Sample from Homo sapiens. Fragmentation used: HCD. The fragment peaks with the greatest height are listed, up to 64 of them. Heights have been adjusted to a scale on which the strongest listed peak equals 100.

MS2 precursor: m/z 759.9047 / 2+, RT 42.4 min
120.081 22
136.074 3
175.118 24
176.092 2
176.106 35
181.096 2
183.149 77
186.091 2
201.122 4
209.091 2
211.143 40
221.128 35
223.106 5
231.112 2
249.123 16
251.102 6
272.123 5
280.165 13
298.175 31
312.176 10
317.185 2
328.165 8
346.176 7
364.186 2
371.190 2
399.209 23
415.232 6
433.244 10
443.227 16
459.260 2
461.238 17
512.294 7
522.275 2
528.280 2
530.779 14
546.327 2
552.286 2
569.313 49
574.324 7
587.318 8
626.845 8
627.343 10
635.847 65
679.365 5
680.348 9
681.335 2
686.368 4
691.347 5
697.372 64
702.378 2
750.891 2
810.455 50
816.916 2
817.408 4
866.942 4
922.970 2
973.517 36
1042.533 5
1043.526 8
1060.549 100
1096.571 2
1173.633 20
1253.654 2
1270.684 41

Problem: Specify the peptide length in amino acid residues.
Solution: 13 residues.

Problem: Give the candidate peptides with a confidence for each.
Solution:
#1 FTPLSYIQGLSHR - confident

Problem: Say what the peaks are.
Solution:
ion	m/z
Imm-F	120.081
Imm-Y	136.074
y1	175.118
internal PL-CO	183.149
internal LS	201.122
internal PL	211.143
a2	221.128
internal SY-CO	223.106
b2-H2O	231.112
b2	249.123
internal SY	251.102
internal PLS-H2O	280.165
internal PLS	298.175
y2	312.176
b3-H2O	328.165
b3	346.176
internal LSY	364.186
y3	399.209
b4	459.260
internal PLSY	461.238
y4	512.294
b5-H2O	528.280
y9^2	530.779
y5-NH3	552.286
y5	569.313
internal PLSYI	574.324
y10^2	587.318
y11-H2O^2	626.845
y11-H2O^2+i	627.343
y11^2	635.847
y6-H2O	679.365
y6-NH3	680.348
y12^2	686.368
b6-H2O	691.347
y6	697.372
internal PLSYIQ	702.378
precursor-H2O^2	750.891
y7	810.455
y8	973.517
y9-H2O	1042.533
y9-NH3	1043.526
y9	1060.549
y10	1173.633
y11-NH3	1253.654
y11	1270.684

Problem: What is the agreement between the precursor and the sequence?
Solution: Taking 759.9068 as the calculated m/z, the error equals -2.8 ppm.

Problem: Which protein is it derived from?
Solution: Calcium load-activated calcium channel (TMCO1, Q9UM00), residues 170 to 182.